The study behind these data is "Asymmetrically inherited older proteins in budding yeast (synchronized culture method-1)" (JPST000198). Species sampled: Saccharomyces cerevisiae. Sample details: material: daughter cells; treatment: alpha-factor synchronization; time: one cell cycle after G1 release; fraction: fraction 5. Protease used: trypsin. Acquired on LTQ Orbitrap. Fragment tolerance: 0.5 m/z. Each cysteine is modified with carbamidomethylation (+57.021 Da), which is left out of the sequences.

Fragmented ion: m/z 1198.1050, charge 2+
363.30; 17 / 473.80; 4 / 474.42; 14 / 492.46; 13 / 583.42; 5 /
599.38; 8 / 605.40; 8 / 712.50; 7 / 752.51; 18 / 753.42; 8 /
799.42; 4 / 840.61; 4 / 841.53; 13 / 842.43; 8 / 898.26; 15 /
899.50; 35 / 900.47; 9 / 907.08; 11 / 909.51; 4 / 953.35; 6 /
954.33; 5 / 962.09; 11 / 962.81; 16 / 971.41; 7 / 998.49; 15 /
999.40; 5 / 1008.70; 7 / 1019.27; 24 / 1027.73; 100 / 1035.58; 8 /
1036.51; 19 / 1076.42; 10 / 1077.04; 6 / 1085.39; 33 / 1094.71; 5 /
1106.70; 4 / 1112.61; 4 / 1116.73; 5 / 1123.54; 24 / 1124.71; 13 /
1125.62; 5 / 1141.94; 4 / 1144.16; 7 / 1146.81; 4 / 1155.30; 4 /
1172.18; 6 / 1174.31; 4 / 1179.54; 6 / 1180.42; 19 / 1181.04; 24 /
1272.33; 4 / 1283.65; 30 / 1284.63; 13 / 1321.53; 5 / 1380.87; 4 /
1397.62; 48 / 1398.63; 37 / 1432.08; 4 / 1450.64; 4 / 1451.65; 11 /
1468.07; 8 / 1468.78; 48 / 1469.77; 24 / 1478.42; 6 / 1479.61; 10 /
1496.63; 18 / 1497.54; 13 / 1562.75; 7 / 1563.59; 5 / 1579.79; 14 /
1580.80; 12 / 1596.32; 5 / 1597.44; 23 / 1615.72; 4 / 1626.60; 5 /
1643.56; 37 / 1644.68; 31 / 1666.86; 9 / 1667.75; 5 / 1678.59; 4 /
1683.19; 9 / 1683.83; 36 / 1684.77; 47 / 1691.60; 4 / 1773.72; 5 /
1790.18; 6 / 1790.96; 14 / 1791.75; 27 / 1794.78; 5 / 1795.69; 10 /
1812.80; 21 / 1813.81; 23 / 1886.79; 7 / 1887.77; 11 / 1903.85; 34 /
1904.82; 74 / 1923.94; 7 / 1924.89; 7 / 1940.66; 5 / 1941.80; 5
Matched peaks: {"363.30": "y3", "492.46": "y4", "583.42": "b5", "605.40": "y5", "752.51": "y6", "753.42": "y6 isotope", "799.42": "b7", "899.50": "y7", "900.47": "y7 isotope", "907.08": "y15^2+", "909.51": "b8-H2O", "962.09": "y16-H2O^2+", "998.49": "b9", "999.40": "b9 isotope", "1027.73": "y17^2+", "1036.51": "y8", "1085.39": "y18^2+", "1112.61": "b10", "1123.54": "y9", "1124.71": "y9 isotope", "1283.65": "y10", "1284.63": "y10 isotope", "1397.62": "y11", "1398.63": "y11 isotope", "1450.64": "y12-H2O", "1451.65": "y12-NH3", "1468.78": "y12", "1469.77": "y12 isotope", "1479.61": "b13-NH3", "1496.63": "b13", "1497.54": "b13 isotope", "1579.79": "y13-NH3", "1580.80": "y13-NH3 isotope", "1615.72": "a14", "1626.60": "b14-NH3", "1643.56": "b14", "1644.68": "b14 isotope", "1683.83": "y14", "1773.72": "b15-NH3", "1794.78": "y15-H2O", "1812.80": "y15", "1813.81": "y15 isotope", "1886.79": "b16-NH3", "1903.85": "b16", "1923.94": "y16-NH3", "1924.89": "y16-NH3 isotope"}
First choice: IIDIQESQANCSHFFIEPLK[+6.0201] (prob. 99%)
Chemical formula: C101[13C]6H165N27O33S
Matched intensity: 61%
Bonds covered: 15 of 19
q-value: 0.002
From protein: Tyrosine-protein phosphatase YVH1 (YVH1, Q02256)
Organism: Saccharomyces cerevisiae
Residues the ladder does not order: I4-Q5, P18-K20